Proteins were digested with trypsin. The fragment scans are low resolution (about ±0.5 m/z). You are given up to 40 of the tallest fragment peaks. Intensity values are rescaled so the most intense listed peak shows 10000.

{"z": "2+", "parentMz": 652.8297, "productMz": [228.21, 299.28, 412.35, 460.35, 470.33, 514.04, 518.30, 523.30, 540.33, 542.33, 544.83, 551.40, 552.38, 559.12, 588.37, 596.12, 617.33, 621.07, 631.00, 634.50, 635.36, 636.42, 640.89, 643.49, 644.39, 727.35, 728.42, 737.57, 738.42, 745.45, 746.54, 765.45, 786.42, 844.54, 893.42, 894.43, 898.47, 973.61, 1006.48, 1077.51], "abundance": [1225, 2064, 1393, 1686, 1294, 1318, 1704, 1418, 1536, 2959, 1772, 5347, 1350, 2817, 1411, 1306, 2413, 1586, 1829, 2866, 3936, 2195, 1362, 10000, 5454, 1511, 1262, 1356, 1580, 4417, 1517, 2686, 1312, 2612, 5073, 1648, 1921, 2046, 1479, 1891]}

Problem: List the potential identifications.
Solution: INAIQIEM(+15.99)DNK, probability 99%

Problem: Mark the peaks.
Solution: b2 228.21, b3 299.28, b4 412.35, y4 or b5-NH3 523.30, b5 540.33, b6-H2O 635.36, p-H2O 2+ 643.49, y6 or b7-NH3 765.45, y7 893.42, y7 M+1 894.43, y8 1006.48, y9 1077.51

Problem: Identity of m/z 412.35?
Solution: The signal at m/z 412.35 corresponds to b4, namely the first 4 residues (INAI), charge 1+.